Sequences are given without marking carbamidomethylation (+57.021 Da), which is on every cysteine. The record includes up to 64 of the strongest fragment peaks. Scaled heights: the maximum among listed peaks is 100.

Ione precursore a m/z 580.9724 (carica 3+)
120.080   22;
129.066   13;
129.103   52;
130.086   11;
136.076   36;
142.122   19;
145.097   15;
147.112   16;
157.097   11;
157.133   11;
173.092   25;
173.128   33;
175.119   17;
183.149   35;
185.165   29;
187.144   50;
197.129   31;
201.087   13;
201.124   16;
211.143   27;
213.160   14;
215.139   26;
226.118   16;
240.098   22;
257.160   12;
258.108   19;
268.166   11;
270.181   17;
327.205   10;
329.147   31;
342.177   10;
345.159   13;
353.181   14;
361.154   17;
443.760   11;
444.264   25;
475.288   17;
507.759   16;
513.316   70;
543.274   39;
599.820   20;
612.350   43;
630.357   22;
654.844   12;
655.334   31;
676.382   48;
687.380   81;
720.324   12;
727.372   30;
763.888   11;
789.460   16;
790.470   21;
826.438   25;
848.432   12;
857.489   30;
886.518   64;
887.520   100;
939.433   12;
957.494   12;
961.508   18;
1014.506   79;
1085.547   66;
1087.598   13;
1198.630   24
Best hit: ITAEQLAGMVDHTNLK (prob. 99%)
Elemental formula: C74H125N21O25S
Monoisotopic mass: 1739.8876 Da
Error: +4.4 ppm
Backbone bonds with an ion: 10 of 15
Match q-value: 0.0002
Source protein: Deoxyribose-phosphate aldolase (deoC, B0MAE3)
Protein's organism: Anaerostipes caccae
Ion assignments:
129.103	y1-H2O
130.086	y1-NH3
147.112	y1
187.144	a2
197.129	b2-H2O
215.139	b2
268.166	b3-H2O
329.147	int AEQ
475.288	y4
507.759	y9++
543.274	b5
599.820	y11++
612.350	y5
654.844	y12-H2O++
655.334	y12-NH3++
727.372	y6
763.888	y14++
826.438	y7
957.494	y8
1014.506	y9
1085.547	y10
1198.630	y11
Probably mixed in: VLGVAGGVGAAPLYPQLR/3 at m/z 580.01, with y1 175.119, b2 213.160, b3 270.181, y4 513.316, y5 676.382, y6 789.460, y7 886.518

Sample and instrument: The study's record names Anaerostipes caccae and Pseudoramibacter alactolyticus. The sample: material: cells; time: mid-exponential phase. The proteins underwent trypsin digestion. The peptide ions were fragmented by HCD; the mass spectrometer was Q Exactive.